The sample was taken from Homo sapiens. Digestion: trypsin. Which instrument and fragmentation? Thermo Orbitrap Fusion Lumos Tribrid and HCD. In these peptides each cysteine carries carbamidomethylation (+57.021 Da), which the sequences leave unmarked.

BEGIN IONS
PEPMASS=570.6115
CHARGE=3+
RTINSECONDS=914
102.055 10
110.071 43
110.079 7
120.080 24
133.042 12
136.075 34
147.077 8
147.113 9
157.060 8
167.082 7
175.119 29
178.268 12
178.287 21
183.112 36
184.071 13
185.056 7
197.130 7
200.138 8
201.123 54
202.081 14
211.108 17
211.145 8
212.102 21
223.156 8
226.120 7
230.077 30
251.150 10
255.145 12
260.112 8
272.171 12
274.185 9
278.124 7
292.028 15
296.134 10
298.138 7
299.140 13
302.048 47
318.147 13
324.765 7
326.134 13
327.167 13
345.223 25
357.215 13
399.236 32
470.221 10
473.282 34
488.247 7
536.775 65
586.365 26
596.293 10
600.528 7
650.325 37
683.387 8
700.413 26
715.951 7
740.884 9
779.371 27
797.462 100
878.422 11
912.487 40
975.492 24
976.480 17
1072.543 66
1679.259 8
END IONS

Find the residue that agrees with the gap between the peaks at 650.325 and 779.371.
Observed difference: 129.046. Matching residue: glutamate (E). Residue mass: 129.043.

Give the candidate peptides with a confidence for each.
NDIASHPPVEGSYAPR
P(correct): 0.99

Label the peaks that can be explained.
  175.119 y1
  272.171 y2
  650.325 y6
  779.371 y7
  975.492 y9
  488.247 y9(2+)
  1072.543 y10
  536.775 y10(2+)
  740.884 y14(2+)
  230.077 b2
  255.145 y2-NH3
  596.293 y11-H2O(2+)
  326.134 b3-NH3
  202.081 a2
  278.124 int ASH-H2O
  296.134 int ASH
  470.221 int PVEGS
  102.055 imm(E)
  110.071 imm(H)
  136.075 imm(Y)

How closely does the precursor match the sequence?
Calc. m/z 570.6129, error -2.5 ppm.

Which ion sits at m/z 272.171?
Identity of m/z 272.171: y2 - the last 2 residues (PR), charge 1+.

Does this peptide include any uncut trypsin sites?
It has none.

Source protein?
Staphylococcal nuclease domain-containing protein 1 (SND1, Q7KZF4), residues 716 to 731.